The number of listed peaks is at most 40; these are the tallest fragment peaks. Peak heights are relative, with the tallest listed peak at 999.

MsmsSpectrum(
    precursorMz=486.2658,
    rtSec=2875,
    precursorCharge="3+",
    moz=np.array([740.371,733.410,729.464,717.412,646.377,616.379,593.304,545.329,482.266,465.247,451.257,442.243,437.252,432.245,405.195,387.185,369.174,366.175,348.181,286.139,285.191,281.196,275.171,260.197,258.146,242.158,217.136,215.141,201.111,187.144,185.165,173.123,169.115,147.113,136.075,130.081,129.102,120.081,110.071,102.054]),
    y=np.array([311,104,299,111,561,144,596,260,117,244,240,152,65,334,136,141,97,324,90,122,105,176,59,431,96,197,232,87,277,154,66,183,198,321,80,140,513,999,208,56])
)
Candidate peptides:
1. DLHVQFATLGDLK, 99%
Mods: none
Precursor error: +2.3 ppm
Intensity explained: 64%
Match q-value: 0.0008
Stretches of unproven order: D1-H3, G10-D11
Interpreted peaks: 110.07: imm H | 120.08: imm F | 129.10: y1-18 | 147.11: y1 | 187.14: int TL-28 | 215.14: int TL | 260.20: y2 | 286.14: int LGD | 366.18: b3 | 387.19: int TLGD | 432.25: y4 | 437.25: a4 | 465.25: b4 | 545.33: y5 | 593.30: b5 | 646.38: y6 | 717.41: y7 | 740.37: b6

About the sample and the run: Digestion protease: trypsin.